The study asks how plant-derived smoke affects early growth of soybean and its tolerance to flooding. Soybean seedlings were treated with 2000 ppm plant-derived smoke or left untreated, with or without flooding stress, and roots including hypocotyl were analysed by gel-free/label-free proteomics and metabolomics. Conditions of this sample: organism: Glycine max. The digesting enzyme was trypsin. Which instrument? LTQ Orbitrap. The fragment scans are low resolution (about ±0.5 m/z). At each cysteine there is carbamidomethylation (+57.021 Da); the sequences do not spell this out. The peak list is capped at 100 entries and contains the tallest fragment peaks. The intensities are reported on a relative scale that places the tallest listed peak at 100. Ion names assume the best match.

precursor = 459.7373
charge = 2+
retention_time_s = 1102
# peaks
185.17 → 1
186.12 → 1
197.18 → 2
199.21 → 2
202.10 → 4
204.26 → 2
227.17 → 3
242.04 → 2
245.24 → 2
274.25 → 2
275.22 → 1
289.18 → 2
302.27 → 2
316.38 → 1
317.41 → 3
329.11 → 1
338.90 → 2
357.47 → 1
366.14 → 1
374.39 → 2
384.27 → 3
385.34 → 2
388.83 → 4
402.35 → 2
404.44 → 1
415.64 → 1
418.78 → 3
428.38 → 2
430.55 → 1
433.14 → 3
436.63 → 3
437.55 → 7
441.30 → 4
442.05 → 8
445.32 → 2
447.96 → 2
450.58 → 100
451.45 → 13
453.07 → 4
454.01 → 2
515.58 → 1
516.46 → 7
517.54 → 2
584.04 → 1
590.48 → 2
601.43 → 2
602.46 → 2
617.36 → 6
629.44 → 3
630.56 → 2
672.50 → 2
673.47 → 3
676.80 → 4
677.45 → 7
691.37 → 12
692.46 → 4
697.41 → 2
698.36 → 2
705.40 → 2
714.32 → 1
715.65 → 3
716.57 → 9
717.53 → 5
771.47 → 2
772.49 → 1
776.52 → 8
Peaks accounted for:
204.26,y2
590.48,y5
677.45,y6
776.52,y7
450.58,p-H2O++
Top candidate: AAVSWEAGK (0.99)
Monoisotopic mass: 917.4607 Da | Mass error: -0.7 ppm | Intensity explained: 40% | Backbone bonds with an ion: 4 of 8 | Stretches of unproven order: W5-A7, G8-K9